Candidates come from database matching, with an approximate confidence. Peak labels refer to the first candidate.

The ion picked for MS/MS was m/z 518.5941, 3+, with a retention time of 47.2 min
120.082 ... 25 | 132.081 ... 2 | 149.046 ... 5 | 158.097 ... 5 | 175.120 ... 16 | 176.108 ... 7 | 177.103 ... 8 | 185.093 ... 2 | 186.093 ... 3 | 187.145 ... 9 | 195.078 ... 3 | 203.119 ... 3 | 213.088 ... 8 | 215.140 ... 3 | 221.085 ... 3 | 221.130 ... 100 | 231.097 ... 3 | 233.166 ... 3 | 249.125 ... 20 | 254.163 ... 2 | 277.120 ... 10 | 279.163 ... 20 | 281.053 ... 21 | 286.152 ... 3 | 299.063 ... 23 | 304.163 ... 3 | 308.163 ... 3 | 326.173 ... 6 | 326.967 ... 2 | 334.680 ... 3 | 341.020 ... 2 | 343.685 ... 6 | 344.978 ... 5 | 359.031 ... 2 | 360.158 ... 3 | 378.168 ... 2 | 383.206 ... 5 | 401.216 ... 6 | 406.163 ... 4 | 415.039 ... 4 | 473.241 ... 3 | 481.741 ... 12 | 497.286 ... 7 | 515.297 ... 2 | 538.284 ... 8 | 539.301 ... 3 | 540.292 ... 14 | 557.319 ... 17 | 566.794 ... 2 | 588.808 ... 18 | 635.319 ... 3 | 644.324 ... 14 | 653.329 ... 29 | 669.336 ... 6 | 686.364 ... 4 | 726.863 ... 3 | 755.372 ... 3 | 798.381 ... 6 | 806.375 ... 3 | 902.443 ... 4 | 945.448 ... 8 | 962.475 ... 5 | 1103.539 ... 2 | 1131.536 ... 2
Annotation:
y1 +R	175.120
y2 +E	304.163
y4 +PR	557.319
y4^2	279.163
y5 +E	686.364
y5^2	343.685
y7 +FE	962.475
y7^2	481.741
y8^2 +I	538.284
y9^2 +T	588.808
y10^2 +E	653.329
y11^2 +F	726.863
b2 +TF	249.125
b3 +E	378.168
y2-H2O	286.152
y4-NH3	540.292
y5-NH3	669.336
y5-H2O^2	334.680
y6-NH3	798.381
y7-NH3	945.448
y10-H2O^2	644.324
b3-H2O	360.158
a2	221.130
int TI-CO	187.145
int ET-H2O	213.088
int TI	215.140
int ET	231.097
int PR	254.163
int FE	277.120
int EPR	383.206
int FEE	406.163
Imm-F	120.082
Peptide candidates:
- TFETIFEEPRER, 0.99
Calculated monoisotopic mass: 1552.7522 Da; Error: +5.3 ppm; Bonds covered: 9 of 11; From protein: Proline-rich protein 14 (PRR14, Q9BWN1); Residues: 494-505; Precursor neutral mass: 1552.760 Da

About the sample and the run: The sample material stems from Homo sapiens. Digest: trypsin. Peptide fragmentation: HCD.